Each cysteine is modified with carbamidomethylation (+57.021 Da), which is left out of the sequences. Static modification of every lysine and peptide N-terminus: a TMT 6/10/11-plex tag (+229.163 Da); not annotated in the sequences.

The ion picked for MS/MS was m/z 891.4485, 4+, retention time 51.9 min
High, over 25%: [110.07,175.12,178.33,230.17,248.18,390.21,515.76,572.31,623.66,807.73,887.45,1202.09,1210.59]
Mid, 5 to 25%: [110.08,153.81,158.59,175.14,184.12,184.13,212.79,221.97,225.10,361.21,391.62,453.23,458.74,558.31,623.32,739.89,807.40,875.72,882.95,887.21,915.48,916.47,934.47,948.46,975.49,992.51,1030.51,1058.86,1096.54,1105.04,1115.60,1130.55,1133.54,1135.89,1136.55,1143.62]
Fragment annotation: Imm-H = 110.07 | y1 = 175.12 | b1++ = 184.12 | tag ion = 230.17 | y3 = 390.21 | b6++ = 458.74 | b7++ = 515.76 | b8++ = 572.31 | y13+++ = 623.32 | y18+++ = 807.40 | y18+++ M+1 = 807.73 | b6 = 916.47 | y13++ = 934.47 | y8 = 948.46 | b7 = 1030.51 | b24+++ = 1096.54 | y16++ = 1105.04 | a8 = 1115.60 | b8 = 1143.62 | y18-NH3++ = 1202.09 | y18++ = 1210.59
Putative peptide: HSTVFDNLPNPEDRKNYELLCGDNTR
Conf.: very likely
PTMs: only the fixed ones
Formula: C147[13C]8H242N42[15N]2O50S
Calculated mass: 3561.7676 Da
Bond coverage: 10 of 25
From protein: Serotransferrin (TF, Q29443)
Protein positions: 230-255
Observed mass: 3561.765 Da

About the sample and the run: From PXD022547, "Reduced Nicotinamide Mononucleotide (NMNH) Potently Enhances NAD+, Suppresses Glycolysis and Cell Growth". Sampled organism(s): Homo sapiens. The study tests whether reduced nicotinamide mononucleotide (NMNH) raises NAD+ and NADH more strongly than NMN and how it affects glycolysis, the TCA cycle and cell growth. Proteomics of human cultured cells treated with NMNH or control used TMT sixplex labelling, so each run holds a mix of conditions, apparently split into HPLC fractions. Sample conditions: material: cultured cells. Proteins were cut into peptides with trypsin. Instrument: Orbitrap Fusion Lumos, HCD.